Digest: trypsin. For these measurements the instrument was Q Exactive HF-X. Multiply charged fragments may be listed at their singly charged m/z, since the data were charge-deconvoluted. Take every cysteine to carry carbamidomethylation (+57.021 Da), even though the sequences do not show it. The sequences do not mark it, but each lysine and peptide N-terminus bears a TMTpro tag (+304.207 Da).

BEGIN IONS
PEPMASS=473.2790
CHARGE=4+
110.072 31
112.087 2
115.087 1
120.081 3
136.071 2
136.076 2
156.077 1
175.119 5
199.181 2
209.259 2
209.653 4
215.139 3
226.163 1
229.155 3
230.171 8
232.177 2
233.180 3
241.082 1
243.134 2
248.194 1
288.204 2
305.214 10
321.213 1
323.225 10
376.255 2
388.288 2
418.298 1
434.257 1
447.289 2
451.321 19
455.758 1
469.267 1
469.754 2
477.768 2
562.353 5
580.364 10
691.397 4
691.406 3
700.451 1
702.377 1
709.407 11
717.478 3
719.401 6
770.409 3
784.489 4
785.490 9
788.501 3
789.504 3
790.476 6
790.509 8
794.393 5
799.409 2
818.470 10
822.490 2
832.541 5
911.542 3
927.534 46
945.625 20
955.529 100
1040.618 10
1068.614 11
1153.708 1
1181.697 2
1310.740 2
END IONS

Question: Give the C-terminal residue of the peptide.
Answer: Lysine, symbol K.

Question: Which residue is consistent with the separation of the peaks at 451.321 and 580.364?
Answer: The spacing of 129.043 matches glutamate (E), whose residue mass is 129.043.

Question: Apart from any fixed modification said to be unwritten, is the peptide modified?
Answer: No modification to report.

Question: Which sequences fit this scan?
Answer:
#1 EREVHILEEK (prob. 99%)

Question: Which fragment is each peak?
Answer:
110.072: imm. H
112.087: imm. R-NH3
215.139: internal LE-CO
226.163: y1²⁺
243.134: internal LE
305.214: intact tag
434.257: b1
451.321: y1
469.267: b5-H2O²⁺
469.754: b5-NH3²⁺
562.353: y2-H2O
580.364: y2
691.397: y3-H2O
691.406: a3
702.377: b3-NH3
709.407: y3
719.401: b3
790.476: a4
818.470: b4
822.490: y4
927.534: a5
955.529: b5
1040.618: a6
1068.614: b6
1153.708: a7
1181.697: b7
1310.740: b8

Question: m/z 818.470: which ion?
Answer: Identity of m/z 818.470: b4 - the first 4 residues (EREV), charge 1+.